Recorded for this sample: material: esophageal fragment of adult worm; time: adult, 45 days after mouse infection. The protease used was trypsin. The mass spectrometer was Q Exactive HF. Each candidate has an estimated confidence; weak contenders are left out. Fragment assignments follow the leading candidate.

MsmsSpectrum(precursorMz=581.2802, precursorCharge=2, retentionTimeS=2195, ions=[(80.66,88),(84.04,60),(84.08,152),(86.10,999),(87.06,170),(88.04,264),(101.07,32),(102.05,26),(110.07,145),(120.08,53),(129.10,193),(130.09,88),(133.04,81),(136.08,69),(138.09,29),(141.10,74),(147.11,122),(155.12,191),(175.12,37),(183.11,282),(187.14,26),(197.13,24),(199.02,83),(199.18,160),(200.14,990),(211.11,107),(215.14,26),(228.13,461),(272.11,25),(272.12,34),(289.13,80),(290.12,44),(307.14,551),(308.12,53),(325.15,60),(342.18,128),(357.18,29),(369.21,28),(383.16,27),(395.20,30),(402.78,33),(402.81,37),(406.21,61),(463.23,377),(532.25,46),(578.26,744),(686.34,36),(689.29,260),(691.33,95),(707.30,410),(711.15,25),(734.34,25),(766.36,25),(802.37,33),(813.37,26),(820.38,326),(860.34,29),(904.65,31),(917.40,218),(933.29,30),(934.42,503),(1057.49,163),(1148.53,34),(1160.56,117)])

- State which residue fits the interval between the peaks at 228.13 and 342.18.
  The gap comes to 114.05. The residue that fits is asparagine (N), residue mass 114.04.

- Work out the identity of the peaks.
  147.11 -> y1 +K | 307.14 -> y2 +C(cam) | 406.21 -> y3 +V | 463.23 -> y4 +G | 578.26 -> y5 +N(deam) | 707.30 -> y6 +E | 820.38 -> y7 +L | 934.42 -> y8 +N | 228.13 -> b2 +NL | 342.18 -> b3 +N | 129.10 -> y1-H2O | 130.09 -> y1-NH3 | 289.13 -> y2-H2O | 290.12 -> y2-NH3 | 689.29 -> y6-H2O | 802.37 -> y7-H2O | 917.40 -> y8-NH3 | 211.11 -> b2-NH3 | 325.15 -> b3-NH3 | 87.06 -> a1 | 200.14 -> a2 | 272.12 -> int N(deam)GV | 357.18 -> int NLE | 84.04 -> imm(E-H2O) | 84.08 -> imm(K-NH3) | 86.10 -> imm(L/I) | 102.05 -> imm(E) | 133.04 -> imm(C(cam))

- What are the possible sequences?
  NLNLEN(deam)GVC(cam)K, 99%